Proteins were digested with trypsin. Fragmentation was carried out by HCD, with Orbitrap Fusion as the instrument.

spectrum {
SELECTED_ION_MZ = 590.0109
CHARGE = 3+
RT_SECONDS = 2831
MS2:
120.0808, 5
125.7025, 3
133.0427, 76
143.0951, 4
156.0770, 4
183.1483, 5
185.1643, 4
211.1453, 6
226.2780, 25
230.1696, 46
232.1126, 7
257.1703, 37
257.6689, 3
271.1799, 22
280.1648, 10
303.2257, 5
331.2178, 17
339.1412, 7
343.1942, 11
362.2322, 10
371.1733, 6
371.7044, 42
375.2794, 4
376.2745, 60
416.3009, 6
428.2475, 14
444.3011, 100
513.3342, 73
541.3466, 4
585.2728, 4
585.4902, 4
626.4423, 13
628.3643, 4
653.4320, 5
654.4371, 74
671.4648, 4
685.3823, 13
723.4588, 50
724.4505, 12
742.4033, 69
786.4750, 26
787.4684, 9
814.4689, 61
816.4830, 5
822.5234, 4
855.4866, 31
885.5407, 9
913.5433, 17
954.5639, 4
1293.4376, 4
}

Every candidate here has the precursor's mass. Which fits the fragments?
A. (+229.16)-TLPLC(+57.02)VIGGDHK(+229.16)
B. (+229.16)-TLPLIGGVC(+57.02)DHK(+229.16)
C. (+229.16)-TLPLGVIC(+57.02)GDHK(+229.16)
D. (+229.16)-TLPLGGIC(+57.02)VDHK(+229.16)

Candidate A. The counts of b and y ions that match are 16 for A, 8 for B, 10 for C and 8 for D.

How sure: near certain
Matched peaks:
376.2745  y1
513.3342  y2
257.1703  y2(2+)
628.3643  y3
685.3823  y4
343.1942  y4(2+)
742.4033  y5
371.7044  y5(2+)
855.4866  y6
428.2475  y6(2+)
954.5639  y7
331.2178  b1
444.3011  b2
654.4371  b4
814.4689  b5
913.5433  b6
303.2257  a1
626.4423  a4
786.4750  a5
885.5407  a6
183.1483  internal LP-28
211.1453  internal LP
371.1733  internal PLC(+57.02)
133.0427  immonium C(cam)
230.1696  tag ion